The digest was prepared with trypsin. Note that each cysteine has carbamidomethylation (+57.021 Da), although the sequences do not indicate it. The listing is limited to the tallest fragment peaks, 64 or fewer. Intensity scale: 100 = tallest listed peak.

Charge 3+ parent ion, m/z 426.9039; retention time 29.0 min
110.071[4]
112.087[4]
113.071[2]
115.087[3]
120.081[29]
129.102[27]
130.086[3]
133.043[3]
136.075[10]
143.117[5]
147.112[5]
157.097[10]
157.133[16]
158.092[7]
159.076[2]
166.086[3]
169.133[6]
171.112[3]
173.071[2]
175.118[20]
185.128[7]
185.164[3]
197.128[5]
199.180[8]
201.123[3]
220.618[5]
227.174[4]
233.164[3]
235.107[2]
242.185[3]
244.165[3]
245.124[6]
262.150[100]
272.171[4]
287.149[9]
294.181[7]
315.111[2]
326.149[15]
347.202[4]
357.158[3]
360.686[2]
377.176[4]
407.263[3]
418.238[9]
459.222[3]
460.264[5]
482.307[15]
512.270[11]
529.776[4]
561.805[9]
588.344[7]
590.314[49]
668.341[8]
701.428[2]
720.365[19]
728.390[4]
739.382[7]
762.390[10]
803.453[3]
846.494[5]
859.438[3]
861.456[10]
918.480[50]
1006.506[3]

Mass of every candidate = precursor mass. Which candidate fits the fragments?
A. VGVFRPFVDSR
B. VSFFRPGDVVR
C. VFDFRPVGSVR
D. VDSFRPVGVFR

VGVFRPFVDSR, option A. The counts of b and y ions that match are 10 for A, 2 for B, 6 for C and 2 for D.

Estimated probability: 0.99
Peak annotations: 175.118 is y1 | 262.150 is y2 | 377.176 is y3 | 720.365 is y6 | 360.686 is y6++ | 512.270 is y8++ | 561.805 is y9++ | 590.314 is y10++ | 157.097 is b2 | 803.453 is b7 | 158.092 is y1-NH3 | 245.124 is y2-NH3 | 459.222 is y4-NH3 | 859.438 is y7-NH3 | 1006.506 is y8-NH3 | 129.102 is a2 | 460.264 is internal GVFR | 112.087 is R-NH3 immonium | 120.081 is F immonium